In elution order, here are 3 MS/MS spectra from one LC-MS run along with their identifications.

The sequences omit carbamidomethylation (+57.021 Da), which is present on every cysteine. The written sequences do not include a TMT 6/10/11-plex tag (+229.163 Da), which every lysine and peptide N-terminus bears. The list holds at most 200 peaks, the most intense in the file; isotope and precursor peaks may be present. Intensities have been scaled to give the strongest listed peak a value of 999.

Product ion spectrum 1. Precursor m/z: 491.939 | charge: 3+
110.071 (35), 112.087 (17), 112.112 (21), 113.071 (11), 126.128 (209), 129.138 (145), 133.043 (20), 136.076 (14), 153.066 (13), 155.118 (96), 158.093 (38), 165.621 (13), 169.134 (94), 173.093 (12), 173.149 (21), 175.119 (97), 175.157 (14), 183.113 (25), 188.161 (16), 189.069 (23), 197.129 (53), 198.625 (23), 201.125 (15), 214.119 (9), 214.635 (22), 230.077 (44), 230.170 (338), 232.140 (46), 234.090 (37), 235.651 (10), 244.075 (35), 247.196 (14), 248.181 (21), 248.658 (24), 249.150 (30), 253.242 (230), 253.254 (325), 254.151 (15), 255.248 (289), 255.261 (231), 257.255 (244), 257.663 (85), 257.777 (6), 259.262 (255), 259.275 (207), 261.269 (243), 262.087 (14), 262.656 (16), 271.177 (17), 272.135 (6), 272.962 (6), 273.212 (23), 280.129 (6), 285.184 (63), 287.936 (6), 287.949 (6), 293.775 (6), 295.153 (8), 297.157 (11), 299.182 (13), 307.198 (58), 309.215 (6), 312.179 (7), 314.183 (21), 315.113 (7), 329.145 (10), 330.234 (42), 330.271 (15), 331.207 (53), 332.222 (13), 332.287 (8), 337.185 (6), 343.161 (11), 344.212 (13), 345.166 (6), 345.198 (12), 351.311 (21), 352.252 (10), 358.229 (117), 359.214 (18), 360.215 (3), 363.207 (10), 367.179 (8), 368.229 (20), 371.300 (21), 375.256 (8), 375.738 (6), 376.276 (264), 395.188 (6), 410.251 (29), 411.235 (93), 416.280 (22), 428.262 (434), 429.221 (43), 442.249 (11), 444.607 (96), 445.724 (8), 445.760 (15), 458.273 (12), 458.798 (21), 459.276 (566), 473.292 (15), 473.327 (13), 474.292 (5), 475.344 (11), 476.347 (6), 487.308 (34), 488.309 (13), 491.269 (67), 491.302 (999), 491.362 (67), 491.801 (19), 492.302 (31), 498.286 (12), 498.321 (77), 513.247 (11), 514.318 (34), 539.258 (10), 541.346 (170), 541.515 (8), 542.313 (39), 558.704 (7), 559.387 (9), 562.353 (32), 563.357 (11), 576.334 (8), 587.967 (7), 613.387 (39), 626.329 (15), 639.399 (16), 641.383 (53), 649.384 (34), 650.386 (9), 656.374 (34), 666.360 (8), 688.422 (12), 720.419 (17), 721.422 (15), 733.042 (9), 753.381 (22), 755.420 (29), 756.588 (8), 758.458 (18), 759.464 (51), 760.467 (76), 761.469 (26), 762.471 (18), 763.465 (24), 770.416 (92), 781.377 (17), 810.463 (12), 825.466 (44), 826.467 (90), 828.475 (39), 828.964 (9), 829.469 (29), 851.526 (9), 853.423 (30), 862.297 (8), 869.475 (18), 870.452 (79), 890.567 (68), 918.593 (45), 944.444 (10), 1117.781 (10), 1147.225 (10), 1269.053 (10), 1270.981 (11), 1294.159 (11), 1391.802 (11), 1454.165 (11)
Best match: QITMNDLPVGR isolated at M+1
Confidence: 0.85
Modified residues: only the fixed ones; Matched intensity: 22%; Backbone bonds with an ion: 8 of 10; Protein: Thioredoxin peroxidase (MGAL_10B074677, A0A8B6GQK5); Taxon: Mytilus galloprovincialis
Fragment annotation: 112.087 = imm R-NH3, 126.128 = tag reporter, 129.138 = tag reporter, 158.093 = y1-NH3, 175.119 = y1, 214.635 = y4(2+), 230.170 = whole tag, 232.140 = y2, 271.177 = y5(2+), 314.183 = y3-NH3, 330.234 = a1, 331.207 = y3, 358.229 = b1, 410.251 = y4-H2O, 411.235 = y4-NH3, 428.262 = y4, 541.346 = y5, 656.374 = y6, 770.416 = y7

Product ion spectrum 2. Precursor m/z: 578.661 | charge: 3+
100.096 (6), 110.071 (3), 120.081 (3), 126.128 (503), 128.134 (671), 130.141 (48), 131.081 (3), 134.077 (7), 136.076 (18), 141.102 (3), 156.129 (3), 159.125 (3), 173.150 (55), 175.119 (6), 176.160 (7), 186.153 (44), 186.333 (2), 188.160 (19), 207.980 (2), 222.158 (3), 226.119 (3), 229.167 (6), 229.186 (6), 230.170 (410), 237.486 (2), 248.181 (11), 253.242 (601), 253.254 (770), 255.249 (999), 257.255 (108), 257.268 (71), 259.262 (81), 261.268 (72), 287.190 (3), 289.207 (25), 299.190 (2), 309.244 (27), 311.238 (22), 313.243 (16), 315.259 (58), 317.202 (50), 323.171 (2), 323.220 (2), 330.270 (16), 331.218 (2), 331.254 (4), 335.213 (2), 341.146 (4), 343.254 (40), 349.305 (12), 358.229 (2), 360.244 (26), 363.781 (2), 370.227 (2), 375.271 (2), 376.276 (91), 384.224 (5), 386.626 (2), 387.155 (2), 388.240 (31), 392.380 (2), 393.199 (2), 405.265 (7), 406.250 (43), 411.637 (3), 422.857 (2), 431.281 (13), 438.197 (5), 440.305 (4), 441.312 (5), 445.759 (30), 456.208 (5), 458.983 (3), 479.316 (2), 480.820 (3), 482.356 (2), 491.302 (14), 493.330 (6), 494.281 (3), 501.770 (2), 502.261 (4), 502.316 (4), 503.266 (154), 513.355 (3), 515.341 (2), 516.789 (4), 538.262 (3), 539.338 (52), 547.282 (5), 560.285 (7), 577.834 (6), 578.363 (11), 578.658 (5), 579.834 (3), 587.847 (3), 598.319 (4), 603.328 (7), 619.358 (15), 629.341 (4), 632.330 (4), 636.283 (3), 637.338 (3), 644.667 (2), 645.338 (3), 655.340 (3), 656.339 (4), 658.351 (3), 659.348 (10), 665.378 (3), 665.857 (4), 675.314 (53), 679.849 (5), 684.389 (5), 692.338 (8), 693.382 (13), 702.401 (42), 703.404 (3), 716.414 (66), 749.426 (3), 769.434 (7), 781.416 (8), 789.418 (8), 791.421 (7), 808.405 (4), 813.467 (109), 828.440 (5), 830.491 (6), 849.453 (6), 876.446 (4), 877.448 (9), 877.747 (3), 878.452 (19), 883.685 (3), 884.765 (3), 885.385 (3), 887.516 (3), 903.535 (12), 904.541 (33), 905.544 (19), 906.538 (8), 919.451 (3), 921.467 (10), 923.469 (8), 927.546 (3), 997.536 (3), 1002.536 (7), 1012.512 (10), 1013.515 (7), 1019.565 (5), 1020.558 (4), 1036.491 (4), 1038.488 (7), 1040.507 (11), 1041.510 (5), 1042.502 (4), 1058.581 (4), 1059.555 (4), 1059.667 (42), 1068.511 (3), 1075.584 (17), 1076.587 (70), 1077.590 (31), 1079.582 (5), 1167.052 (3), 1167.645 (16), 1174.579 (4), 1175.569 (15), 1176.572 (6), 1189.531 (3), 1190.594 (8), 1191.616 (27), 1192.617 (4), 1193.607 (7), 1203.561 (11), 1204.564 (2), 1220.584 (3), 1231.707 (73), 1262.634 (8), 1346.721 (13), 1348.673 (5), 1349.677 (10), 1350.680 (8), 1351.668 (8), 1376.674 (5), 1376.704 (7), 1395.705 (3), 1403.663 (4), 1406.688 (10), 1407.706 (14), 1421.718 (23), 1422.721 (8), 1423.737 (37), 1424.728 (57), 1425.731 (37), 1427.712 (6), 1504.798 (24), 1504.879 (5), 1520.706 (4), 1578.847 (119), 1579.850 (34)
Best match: SAN[Deamidated]GDKYYK
Confidence: 0.90
Modified residues: deamidation on N3; Matched intensity: 34%; Backbone bonds with an ion: 8 of 8; Protein: Vitellogenin (MGAL_10B083961, A0A8B6F3S5); Taxon: Mytilus galloprovincialis
Fragment annotation: 126.128 = tag reporter, 128.134 = tag reporter, 130.141 = tag reporter, 136.076 = imm Y, 230.170 = whole tag, 289.207 = a1, 317.202 = b1, 360.244 = a2, 370.227 = b2-H2O, 376.276 = y1, 388.240 = b2, 503.266 = b3, 516.789 = b6(2+), 539.338 = y2, 560.285 = b4, 578.658 = prec(3+), 587.847 = y5(2+), 598.319 = b7(2+), 675.314 = b5, 679.849 = b8(2+), 684.389 = y3-H2O, 702.401 = y3, 703.404 = y3+i, 1059.667 = y4, 1231.707 = y6

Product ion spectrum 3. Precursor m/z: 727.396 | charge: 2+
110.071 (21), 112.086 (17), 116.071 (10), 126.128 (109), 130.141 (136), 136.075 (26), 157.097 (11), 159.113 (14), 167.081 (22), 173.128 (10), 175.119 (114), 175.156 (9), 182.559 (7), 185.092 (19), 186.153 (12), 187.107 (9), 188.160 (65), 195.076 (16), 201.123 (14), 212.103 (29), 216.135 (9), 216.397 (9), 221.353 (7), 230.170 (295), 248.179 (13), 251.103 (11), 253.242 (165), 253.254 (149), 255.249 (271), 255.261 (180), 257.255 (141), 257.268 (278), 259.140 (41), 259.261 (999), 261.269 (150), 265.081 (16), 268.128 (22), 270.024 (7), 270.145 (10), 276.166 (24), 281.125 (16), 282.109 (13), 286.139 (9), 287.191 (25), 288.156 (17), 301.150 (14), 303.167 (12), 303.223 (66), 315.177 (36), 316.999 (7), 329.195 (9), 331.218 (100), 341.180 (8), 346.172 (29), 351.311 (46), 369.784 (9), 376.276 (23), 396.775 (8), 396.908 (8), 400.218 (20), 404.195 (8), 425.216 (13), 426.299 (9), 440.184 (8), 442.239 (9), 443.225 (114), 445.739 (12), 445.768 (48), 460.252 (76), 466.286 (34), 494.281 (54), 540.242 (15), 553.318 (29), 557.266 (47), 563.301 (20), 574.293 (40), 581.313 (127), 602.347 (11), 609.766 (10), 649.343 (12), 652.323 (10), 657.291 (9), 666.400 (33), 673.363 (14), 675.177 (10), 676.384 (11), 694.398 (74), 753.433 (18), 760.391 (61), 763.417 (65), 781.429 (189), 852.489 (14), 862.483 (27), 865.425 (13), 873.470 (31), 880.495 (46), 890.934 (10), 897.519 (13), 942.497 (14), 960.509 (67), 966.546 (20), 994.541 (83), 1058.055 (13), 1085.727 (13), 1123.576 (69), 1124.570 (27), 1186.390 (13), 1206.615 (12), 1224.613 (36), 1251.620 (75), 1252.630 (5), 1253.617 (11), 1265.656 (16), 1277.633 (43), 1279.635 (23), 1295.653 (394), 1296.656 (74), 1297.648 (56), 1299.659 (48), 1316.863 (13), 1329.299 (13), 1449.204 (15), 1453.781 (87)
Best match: TYSLSVNPSTR
Confidence: 0.99
Modified residues: only the fixed ones; Matched intensity: 38%; Backbone bonds with an ion: 9 of 10; Protein: Vitellogenin (MGAL_10B083961, A0A8B6F3S5); Taxon: Mytilus galloprovincialis
Fragment annotation: 112.086 = imm R-NH3, 126.128 = tag reporter, 130.141 = tag reporter, 136.075 = imm Y, 175.119 = y1, 230.170 = whole tag, 259.140 = y2-NH3, 268.128 = internal PST-H2O, 270.145 = internal SLS-H2O, 276.166 = y2, 286.139 = internal PST, 288.156 = internal SLS, 301.150 = internal SVN, 303.223 = a1, 331.218 = b1, 346.172 = y3-NH3, 442.239 = y4-H2O, 443.225 = y4-NH3, 460.252 = y4, 466.286 = a2, 494.281 = b2, 553.318 = a3, 557.266 = y5-NH3, 563.301 = b3-H2O, 574.293 = y5, 581.313 = b3, 666.400 = a4, 673.363 = y6, 676.384 = b4-H2O, 694.398 = b4, 753.433 = a5, 760.391 = y7, 763.417 = b5-H2O, 781.429 = b5, 862.483 = b6-H2O, 880.495 = b6, 942.497 = y9-H2O, 960.509 = y9, 966.546 = a7, 994.541 = b7, 1123.576 = y10, 1124.570 = y10+i, 1453.781 = prec

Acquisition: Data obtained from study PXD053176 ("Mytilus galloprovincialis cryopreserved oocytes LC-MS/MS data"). Species sampled: Mytilus galloprovincialis. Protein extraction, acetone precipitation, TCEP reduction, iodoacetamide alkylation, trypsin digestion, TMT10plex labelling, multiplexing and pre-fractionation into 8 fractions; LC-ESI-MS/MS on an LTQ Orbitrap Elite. Recorded for this sample: material: oocytes; multiplexed conditions: seawater control, DMSO 1.5 M, ethylene glycol 1.5 M, each cryoprotectant with flash freezing or monitored slow freezing; fraction: 4. Protein digestion was performed with trypsin. Instrument = LTQ Orbitrap Elite.